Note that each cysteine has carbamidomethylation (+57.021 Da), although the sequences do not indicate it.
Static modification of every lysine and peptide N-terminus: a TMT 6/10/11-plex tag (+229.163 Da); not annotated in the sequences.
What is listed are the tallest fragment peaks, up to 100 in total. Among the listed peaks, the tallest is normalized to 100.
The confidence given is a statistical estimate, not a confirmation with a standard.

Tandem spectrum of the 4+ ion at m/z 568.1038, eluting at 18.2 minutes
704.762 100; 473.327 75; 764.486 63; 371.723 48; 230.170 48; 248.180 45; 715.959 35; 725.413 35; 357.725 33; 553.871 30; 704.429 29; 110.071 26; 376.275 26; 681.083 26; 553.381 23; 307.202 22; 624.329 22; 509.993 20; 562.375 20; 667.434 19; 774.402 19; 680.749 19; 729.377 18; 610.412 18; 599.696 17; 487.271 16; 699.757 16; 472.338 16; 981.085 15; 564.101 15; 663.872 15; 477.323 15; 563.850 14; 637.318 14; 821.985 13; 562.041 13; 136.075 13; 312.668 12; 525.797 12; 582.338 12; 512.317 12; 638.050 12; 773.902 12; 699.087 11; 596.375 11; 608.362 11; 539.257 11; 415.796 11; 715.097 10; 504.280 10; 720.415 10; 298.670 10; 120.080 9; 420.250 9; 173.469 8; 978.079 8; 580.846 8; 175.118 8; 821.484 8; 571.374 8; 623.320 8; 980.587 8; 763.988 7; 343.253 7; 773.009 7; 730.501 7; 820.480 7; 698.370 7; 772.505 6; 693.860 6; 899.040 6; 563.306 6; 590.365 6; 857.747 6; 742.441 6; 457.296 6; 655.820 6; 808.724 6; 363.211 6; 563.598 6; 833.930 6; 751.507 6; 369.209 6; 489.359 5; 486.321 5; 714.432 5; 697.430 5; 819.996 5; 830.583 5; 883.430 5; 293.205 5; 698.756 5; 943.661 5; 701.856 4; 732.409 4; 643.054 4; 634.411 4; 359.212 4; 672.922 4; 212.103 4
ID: LNREPPNIYLKPK
Estimated confidence: 99%
Precursor mass error: -2.9 ppm | Bond coverage: 12 of 12 | Protein match: Putative GTP-binding protein (CTHT_0028660, G0S7S6) | Measured neutral mass: 2268.386 Da
Explained peaks: 473.33 (y2), 764.49 (y9^2), 371.72 (b4^2), 230.17 (whole tag), 715.96 (y8^2), 725.41 (b4-17), 553.87 (y5^2), 376.28 (y1), 307.20 (b3^2), 509.99 (y9^3), 667.43 (y7^2), 610.41 (y6^2), 599.70 (b11^3), 472.34 (y4^2), 564.10 (p-17^4 iso1), 663.87 (b9^2), 563.85 (p-17^4), 136.08 (imm(Y)), 525.80 (b7^2), 582.34 (b8^2), 596.38 (b3-17), 415.80 (y3^2), 504.28 (int(NIYL)), 720.42 (b10^2), 420.25 (b5^2), 821.48 (b5-18), 343.25 (b1), 899.04 (b11^2), 742.44 (b4), 457.30 (b2), 363.21 (b4-17^2), 563.60 (p-18^4), 820.00 (y10-18^2), 830.58 (y3), 943.66 (y4), 643.05 (y12^3), 634.41 (int(YLK)), 212.10 (int(PN))

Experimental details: Organism(s): Thermochaetoides thermophila. Protease: trypsin. MS2 spectra: HCD, acquired on Q Exactive Plus.